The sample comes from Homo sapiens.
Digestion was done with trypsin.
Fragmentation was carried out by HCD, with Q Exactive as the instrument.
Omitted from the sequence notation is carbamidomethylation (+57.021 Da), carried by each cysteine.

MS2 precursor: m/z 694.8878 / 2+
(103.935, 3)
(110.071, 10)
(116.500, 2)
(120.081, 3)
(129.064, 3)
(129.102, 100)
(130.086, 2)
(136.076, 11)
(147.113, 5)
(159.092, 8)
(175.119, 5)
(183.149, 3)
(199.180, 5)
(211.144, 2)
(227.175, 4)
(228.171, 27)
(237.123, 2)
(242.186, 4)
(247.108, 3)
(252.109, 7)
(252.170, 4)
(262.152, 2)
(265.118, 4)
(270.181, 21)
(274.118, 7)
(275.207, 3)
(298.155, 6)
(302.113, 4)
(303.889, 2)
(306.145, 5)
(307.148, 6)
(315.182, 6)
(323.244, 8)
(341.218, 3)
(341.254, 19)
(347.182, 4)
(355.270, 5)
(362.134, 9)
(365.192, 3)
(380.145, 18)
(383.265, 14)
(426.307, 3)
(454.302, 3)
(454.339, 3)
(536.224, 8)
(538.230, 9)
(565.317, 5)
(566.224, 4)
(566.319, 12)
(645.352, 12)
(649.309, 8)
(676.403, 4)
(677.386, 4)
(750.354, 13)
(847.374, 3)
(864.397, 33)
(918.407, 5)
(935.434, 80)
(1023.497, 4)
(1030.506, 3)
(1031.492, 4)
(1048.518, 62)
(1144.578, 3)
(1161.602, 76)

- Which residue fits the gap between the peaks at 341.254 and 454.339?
  The residue matching the gap of 113.085 is leucine or isoleucine (L/I), residue mass 113.084.

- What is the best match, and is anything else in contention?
  VKLIANTLCNSR
Confidence: confident

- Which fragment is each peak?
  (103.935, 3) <unknown>
(110.071, 10) <unknown>
(116.500, 2) <unknown>
(120.081, 3) <unknown>
(129.064, 3) <unknown>
(129.102, 100) <unknown>
(130.086, 2) <unknown>
(136.076, 11) <unknown>
(147.113, 5) <unknown>
(159.092, 8) <unknown>
(175.119, 5) <y(1)>
(183.149, 3) <unknown>
(199.180, 5) <int(LI-CO)>
(211.144, 2) <b(2)-NH3>
(227.175, 4) <int(LI)>
(228.171, 27) <b(2)>
(237.123, 2) <unknown>
(242.186, 4) <int(KL)>
(247.108, 3) <unknown>
(252.109, 7) <unknown>
(252.170, 4) <unknown>
(262.152, 2) <y(2)>
(265.118, 4) <unknown>
(270.181, 21) <unknown>
(274.118, 7) <unknown>
(275.207, 3) <unknown>
(298.155, 6) <unknown>
(302.113, 4) <unknown>
(303.889, 2) <unknown>
(306.145, 5) <unknown>
(307.148, 6) <unknown>
(315.182, 6) <unknown>
(323.244, 8) <b(3)-H2O>
(341.218, 3) <unknown>
(341.254, 19) <b(3)>
(347.182, 4) <unknown>
(355.270, 5) <int(KLI)>
(362.134, 9) <unknown>
(365.192, 3) <unknown>
(380.145, 18) <unknown>
(383.265, 14) <unknown>
(426.307, 3) <int(KLIA)>
(454.302, 3) <unknown>
(454.339, 3) <b(4)>
(536.224, 8) <y(4)>
(538.230, 9) <unknown>
(565.317, 5) <unknown>
(566.224, 4) <unknown>
(566.319, 12) <unknown>
(645.352, 12) <y(11) 2+>
(649.309, 8) <y(5)>
(676.403, 4) <unknown>
(677.386, 4) <unknown>
(750.354, 13) <y(6)>
(847.374, 3) <y(7)-NH3>
(864.397, 33) <y(7)>
(918.407, 5) <y(8)-NH3>
(935.434, 80) <y(8)>
(1023.497, 4) <unknown>
(1030.506, 3) <y(9)-H2O>
(1031.492, 4) <y(9)-NH3>
(1048.518, 62) <y(9)>
(1144.578, 3) <y(10)-NH3>
(1161.602, 76) <y(10)>

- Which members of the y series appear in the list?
  y1, y2, y4, y5, y6, y7, y8, y9, y10 and y11.

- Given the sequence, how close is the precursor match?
  Against the calculated m/z of 694.8876, the error is +0.3 ppm.